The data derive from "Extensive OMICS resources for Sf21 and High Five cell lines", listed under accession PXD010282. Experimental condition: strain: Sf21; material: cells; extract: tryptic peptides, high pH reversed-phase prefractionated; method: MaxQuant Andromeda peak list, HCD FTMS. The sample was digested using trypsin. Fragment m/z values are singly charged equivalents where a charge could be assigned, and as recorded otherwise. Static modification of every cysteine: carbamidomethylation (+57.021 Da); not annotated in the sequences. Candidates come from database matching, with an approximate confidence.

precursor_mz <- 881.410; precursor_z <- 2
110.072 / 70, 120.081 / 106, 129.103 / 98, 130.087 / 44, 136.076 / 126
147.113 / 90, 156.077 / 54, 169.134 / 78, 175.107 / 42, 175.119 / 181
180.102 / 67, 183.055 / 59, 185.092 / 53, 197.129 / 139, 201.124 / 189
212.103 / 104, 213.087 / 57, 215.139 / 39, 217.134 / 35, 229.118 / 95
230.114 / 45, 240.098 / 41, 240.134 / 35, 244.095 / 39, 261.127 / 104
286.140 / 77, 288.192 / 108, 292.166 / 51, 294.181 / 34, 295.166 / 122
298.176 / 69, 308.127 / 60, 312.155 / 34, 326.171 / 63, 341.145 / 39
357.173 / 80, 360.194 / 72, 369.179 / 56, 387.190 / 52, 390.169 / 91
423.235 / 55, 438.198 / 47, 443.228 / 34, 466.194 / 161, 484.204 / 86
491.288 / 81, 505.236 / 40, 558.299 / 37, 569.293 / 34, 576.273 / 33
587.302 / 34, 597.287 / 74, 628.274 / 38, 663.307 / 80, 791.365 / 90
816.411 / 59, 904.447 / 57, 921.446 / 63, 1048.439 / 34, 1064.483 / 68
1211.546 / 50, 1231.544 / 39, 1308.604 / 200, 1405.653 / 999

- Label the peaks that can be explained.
  175.119 y1 | 505.236 y5 | 576.273 y6 | 663.307 y7 | 791.365 y8 | 904.447 y9 | 1064.483 y10 | 1211.546 y11 | 1308.604 y12 | 1405.653 y13 | 229.118 b2 | 357.173 b3 | 201.124 a2 | 120.081 immonium F

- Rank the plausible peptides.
  DLQPPFCIQSAGASDR
Match probability: 0.90
Other contenders: none